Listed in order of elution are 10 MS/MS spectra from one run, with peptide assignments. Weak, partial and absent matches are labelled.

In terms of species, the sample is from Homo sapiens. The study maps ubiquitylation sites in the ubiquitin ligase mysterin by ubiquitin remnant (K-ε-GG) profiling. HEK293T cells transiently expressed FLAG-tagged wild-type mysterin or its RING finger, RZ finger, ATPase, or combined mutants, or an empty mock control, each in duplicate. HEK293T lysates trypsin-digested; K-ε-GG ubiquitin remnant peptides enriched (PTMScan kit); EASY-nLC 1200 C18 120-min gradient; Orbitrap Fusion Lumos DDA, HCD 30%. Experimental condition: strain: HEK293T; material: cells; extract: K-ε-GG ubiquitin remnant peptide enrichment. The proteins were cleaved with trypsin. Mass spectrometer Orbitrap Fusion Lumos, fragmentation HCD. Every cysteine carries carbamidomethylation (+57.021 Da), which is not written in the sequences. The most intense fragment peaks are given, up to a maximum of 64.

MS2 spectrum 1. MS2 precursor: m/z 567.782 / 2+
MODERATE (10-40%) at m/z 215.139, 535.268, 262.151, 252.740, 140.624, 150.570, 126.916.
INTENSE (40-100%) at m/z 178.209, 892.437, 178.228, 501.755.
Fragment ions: y_6 892.437, a_2 215.139, y_4 535.268, y_2 262.151
Ranked matches:
#1 EIDK[GG]CLSR: strong
PTMs: a diglycine remnant of ubiquitin on K4
Share of listed intensity explained: 38%
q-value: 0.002

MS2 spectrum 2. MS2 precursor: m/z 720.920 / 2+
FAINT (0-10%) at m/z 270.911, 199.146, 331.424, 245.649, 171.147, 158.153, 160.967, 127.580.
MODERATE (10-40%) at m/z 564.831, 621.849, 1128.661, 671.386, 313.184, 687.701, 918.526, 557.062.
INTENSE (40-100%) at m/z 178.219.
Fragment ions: y_8^2+ 564.831, y_9^2+ 621.849, y_8 1128.661, y_10^2+ 671.386, b_3 313.184, y_6 918.526, b_2 199.146, a_2 171.147
Ranked matches:
#1 VVNPLFEK[GG]RPK: moderate
#2 VVNPLFEKRPK[GG]: very weak
These differ only in where the modification sits.

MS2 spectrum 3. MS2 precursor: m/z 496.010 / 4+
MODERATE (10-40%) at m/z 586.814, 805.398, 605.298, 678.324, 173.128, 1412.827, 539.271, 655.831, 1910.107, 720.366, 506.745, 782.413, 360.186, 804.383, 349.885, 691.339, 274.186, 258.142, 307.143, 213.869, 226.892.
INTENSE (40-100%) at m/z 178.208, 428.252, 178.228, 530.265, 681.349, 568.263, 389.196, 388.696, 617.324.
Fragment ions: b_4 428.252, b_10-H2O^2+ 530.265, b_11-H2O^2+ 586.814, y_4 678.324, b_10^2+ 539.271, y_10-NH3^2+ 655.831, b_7 782.413, y_2 307.143
Ranked matches:
#1 KADLPEQAHSIIK[GG]ECK: strong
PTMs: a diglycine remnant of ubiquitin on K13
Share of listed intensity explained: 27%
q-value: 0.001

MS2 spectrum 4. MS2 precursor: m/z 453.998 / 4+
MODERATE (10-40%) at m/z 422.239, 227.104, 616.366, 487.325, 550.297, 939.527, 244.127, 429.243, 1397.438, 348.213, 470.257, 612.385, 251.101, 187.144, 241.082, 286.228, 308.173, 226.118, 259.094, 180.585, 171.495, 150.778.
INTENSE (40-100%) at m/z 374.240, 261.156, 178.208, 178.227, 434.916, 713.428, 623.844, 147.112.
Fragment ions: y_3 374.240, y_2 261.156, b_6 713.428, y_1 147.112, int PE 227.104, y_5 616.366, y_4 487.325, b_8 939.527, y_2-NH3 244.127, b_6-H2O^2+ 348.213, b_5 612.385, int EE-H2O 241.082, int EE 259.094
Ranked matches:
#1 KGAK[GG]LTPEEEEILNK: moderate
#2 K[GG]GAKLTPEEEEILNK: very weak
These differ only in where the modification sits.

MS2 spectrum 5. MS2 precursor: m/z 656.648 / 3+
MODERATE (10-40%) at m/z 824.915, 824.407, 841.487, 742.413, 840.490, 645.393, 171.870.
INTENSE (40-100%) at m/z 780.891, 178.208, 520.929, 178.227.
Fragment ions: y_13^2+ 780.891, y_13^3+ 520.929, y_14^2+ M+1 824.915, y_14^2+ 824.407, y_7 840.490
Ranked matches:
#1 [Acetyl]-MFSPDQENHPSK[GG]APVK: weak
#2 [Acetyl]-MFSPDQENHPSKAPVK[GG]: very weak
These differ only in where the modification sits.

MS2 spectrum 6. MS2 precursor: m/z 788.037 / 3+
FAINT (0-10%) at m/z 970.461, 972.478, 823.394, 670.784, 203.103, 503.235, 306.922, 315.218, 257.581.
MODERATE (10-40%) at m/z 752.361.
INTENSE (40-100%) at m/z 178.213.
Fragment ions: y_7 752.361, y_9 970.461, y_8 823.394, b_2 203.103
Ranked matches:
#1 TTGASFEK[GG]AQQEFATGVM[Oxidation]SNK: weak

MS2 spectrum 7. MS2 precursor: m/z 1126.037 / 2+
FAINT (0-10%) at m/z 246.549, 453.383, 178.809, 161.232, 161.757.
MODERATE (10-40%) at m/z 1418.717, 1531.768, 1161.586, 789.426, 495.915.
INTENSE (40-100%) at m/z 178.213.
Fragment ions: y_10 1418.717, y_11 1531.768, y_8 1161.586, y_5 789.426
Ranked matches:
#1 TSEESWIEQQMLEDKK[GG]R: weak
#2 TSEESWIEQQMLEDK[GG]KR: weak
These differ only in where the modification sits.

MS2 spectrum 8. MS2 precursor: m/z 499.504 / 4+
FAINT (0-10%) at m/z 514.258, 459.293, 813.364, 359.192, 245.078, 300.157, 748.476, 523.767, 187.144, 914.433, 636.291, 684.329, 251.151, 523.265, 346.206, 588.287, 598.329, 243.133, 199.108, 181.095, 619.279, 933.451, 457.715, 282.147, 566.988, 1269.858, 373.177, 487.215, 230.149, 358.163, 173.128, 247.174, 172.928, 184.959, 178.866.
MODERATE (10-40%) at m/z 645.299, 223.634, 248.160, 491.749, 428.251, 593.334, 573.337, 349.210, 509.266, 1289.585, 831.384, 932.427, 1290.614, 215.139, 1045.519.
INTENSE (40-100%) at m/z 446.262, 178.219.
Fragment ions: y_4 446.262, b_10^2+ 645.299, y_4^2+ 223.634, y_2 248.160, y_4-H2O 428.251, y_5 593.334, y_3 349.210, b_10 1289.585, b_6 831.384, b_7 932.427, int TL 215.139, b_8 1045.519, b_8-H2O^2+ 514.258, b_6-H2O 813.364, int EKT 359.192, int DE 245.078, int PTT 300.157, y_9-NH3^2+ 523.767, int TL-CO 187.144, b_7-H2O 914.433, b_10-H2O^2+ 636.291, b_8^2+ 523.265, int LE 243.133, int PT 199.108, y_8-NH3 933.451, b_7-H2O^2+ 457.715, int PTT-H2O 282.147, b_3 487.215, y_2-H2O 230.149, int LED 358.163
Ranked matches:
#1 K[GG]DEKTDTLEDLFPTTK: moderate
#2 KDEK[GG]TDTLEDLFPTTK: very weak
These differ only in where the modification sits.

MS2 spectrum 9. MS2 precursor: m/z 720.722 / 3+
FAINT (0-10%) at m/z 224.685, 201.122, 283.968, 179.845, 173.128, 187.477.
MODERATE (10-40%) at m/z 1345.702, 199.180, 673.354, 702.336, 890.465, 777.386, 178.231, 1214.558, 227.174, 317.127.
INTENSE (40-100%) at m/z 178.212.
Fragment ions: y_12 1345.702, y_12^2+ 673.354, y_7 890.465, y_6 777.386, b_2 201.122, a_2 173.128
Ranked matches:
#1 VTTSLEALPTGTVLTDK[GG]SGR: weak

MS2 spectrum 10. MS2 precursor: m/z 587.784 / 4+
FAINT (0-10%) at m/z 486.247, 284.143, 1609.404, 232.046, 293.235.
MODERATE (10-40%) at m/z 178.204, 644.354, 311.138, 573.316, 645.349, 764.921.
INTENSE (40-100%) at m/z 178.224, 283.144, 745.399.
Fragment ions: a_2 283.144, y_7 745.399, y_6 644.354, b_2 311.138, y_5 573.316
Ranked matches:
#1 YFFNK[GG]EGDFNNLTAAAFHK: weak